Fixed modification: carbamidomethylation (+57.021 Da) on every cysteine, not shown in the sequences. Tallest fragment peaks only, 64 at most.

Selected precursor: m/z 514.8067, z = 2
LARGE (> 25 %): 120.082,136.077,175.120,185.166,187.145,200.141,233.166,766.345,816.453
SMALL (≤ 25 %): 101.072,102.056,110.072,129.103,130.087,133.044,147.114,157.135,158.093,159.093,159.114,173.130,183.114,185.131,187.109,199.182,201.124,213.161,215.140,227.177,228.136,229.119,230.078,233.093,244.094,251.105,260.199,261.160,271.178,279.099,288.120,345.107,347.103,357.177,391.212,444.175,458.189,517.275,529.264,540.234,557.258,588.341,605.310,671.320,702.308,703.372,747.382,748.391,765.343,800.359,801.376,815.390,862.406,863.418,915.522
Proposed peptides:
#1 IVIDDNVLK (confidence 0.99)
Monoisotopic mass: 1027.5914 Da
Bond coverage: 6 of 8
Protein match: proline--tRNA ligase (CAALFM_C703660CA, Q59R20)
Neutral mass: 1027.599 Da
Residues the ladder does not order: D5-V7
Fragment annotation: 185.17 [a2] | 816.45 [y7] | 129.10 [y1-H2O] | 213.16 [b2] | 147.11 [y1] | 444.18 [int. DDNV] | 703.37 [y6] | 130.09 [y1-NH3] | 588.34 [y5] | 345.11 [int. DDN] | 260.20 [y2] | 458.19 [int. IDDN] | 915.52 [y8]

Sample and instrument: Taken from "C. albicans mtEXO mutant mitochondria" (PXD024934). Sample from Candida albicans. Experimental condition: material: isolated mitochondria; extract: FASP trypsin digest. Proteins were subjected to digestion with trypsin. Spectra were recorded on LTQ Orbitrap Elite using HCD fragmentation.